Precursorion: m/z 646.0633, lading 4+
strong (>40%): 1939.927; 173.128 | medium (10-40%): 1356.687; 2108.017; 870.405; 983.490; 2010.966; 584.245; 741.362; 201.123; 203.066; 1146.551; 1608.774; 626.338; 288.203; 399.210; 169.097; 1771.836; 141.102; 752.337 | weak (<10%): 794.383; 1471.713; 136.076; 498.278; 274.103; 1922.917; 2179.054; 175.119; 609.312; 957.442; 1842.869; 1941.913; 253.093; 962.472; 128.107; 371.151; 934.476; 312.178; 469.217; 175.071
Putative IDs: {"SISDAPAPAYHDPLYLEDQVSHR": "99%"}
Modifications: none
Theoretical neutral mass: 2580.2245 Da
Share of listed intensity explained: 92%
Backbone bonds with an ion: 19 of 22
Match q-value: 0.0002
Precursor neutral mass: 2580.224 Da
Matched peaks:
* 175.119 = y1
* 312.178 = y2
* 399.210 = y3
* 498.278 = y4
* 626.338 = y5
* 741.362 = y6
* 870.405 = y7
* 983.490 = y8
* 1146.551 = y9
* 1356.687 = y11
* 1471.713 = y12
* 1608.774 = y13
* 1771.836 = y14
* 1842.869 = y15
* 1939.927 = y16
* 2010.966 = y17
* 2108.017 = y18
* 2179.054 = y19
* 794.383 = y21+++
* 201.123 = b2
* 609.312 = y5-NH3
* 1922.917 = y16-NH3
* 173.128 = a2
* 141.102 = int(AP-CO)
* 169.097 = int(AP)
* 175.071 = int(SD-CO)
* 203.066 = int(SD)
* 253.093 = int(HD)
* 274.103 = int(SDA)
* 469.217 = int(PAYH)
* 584.245 = int(PAYHD)
* 136.076 = imm. Y

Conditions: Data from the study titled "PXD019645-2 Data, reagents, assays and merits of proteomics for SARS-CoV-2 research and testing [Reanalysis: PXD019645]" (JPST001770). Protease used: trypsin. These spectra were measured on Orbitrap Fusion Lumos.